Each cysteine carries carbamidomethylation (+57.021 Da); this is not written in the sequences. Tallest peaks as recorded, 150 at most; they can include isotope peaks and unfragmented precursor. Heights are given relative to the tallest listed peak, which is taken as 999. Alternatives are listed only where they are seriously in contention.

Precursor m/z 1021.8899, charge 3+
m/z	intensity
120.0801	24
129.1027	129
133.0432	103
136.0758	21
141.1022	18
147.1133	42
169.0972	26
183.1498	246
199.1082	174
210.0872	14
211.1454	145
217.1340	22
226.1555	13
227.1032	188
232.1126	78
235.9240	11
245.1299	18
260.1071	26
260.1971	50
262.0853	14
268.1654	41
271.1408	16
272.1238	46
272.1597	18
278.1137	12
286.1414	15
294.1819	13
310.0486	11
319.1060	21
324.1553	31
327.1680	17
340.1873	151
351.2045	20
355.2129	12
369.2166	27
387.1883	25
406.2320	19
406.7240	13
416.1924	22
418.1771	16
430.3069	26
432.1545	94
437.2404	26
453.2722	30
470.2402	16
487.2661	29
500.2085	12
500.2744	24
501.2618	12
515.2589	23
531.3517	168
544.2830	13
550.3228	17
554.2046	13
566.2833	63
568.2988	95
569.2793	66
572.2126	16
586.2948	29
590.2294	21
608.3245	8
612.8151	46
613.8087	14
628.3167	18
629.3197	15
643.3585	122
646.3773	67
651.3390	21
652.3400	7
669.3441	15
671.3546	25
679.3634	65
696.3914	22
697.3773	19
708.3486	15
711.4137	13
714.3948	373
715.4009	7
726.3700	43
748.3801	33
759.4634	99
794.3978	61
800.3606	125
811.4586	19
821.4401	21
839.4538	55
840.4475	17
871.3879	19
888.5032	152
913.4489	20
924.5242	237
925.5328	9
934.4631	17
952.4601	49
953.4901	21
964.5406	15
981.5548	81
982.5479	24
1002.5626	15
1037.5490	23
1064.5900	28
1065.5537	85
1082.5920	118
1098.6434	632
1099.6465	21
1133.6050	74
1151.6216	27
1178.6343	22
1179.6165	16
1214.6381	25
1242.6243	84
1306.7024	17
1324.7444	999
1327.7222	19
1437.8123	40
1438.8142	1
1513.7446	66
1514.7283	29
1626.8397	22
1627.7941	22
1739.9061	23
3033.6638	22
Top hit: KPFNGVAPIGTCVGDLIPEPIELDTGIIK, probability 0.99
Modifications: only the fixed ones; Molecular formula: C139H227N33O42S; Precursor mass error: +3.8 ppm; Matched intensity: 84%; Bonds covered: 22 of 28; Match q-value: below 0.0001; Protein: Ion-translocating oxidoreductase complex subunit C (rnfC, A0A0B7GX01)
Fragment ions: 1324.74 -> y12 | 1098.64 -> y10 | 714.39 -> b7 | 183.15 -> int PI-CO | 924.52 -> b9 | 227.10 -> int PE | 199.11 -> int PE-CO | 531.35 -> y5 | 888.50 -> y8 | 340.19 -> int IPE | 211.15 -> int PI | 129.10 -> y1-H2O | 643.36 -> b6 | 1082.59 -> b11 | 133.04 -> C(cam) immonium | 759.46 -> y7 | 568.30 -> int PIELD | 432.15 -> int CVGD | 1065.55 -> b11-NH3 | 1242.62 -> b12 | 981.55 -> b10 | 232.11 -> int CV-CO | 646.38 -> y6 | 1513.74 -> b15 | 679.36 -> int PEPIEL | 566.28 -> int PEPIE | 260.20 -> y2 | 272.12 -> int VGD | 612.82 -> b12-H2O++ | 147.11 -> y1 | 268.17 -> int VAP | 1437.81 -> y13 | 748.38 -> b15-H2O++ | 324.16 -> int PEP | 453.27 -> int LIPE | 487.27 -> b4 | 1064.59 -> b11-H2O | 369.22 -> int PIGT | 260.11 -> int CV | 430.31 -> y4 | 437.24 -> int IPEP | 169.10 -> int AP | 1214.64 -> a12 | 387.19 -> int LDTG | 671.35 -> b13++ | 120.08 -> F immonium | 515.26 -> int PFNGV | 1739.91 -> b17 | 1626.84 -> b16 | 217.13 -> int PF-CO | 696.39 -> b7-H2O | 416.19 -> int PFNG | 1099.65 -> y10 13C | 319.11 -> int GTC | 811.46 -> b8 | 697.38 -> b7-NH3 | 406.23 -> b8++ | 245.13 -> int PF | 628.32 -> int PIGTCV | 272.16 -> int IGT | 141.10 -> int AP-CO | 1306.70 -> y12-H2O | 418.18 -> int GTCV | 271.14 -> int NGV | 470.24 -> b4-NH3 | 669.34 -> int PIELDT | 964.54 -> b10-NH3 | 629.32 -> int PIGTCV 13C | 286.14 -> int GDL | 262.09 -> int TC | 544.28 -> b5 | 226.16 -> b2 | 355.21 -> b3-H2O | 925.53 -> b9 13C | 715.40 -> b7 13C | 1438.81 -> y13 13C

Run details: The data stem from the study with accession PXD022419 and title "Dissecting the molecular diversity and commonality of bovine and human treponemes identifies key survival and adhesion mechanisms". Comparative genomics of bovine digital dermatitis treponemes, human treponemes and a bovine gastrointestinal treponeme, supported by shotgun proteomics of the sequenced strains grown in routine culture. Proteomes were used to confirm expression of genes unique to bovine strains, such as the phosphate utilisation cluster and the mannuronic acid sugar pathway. Sample conditions: material: cell pellet. Proteolysis was carried out with trypsin. MS/MS acquired on Q Exactive.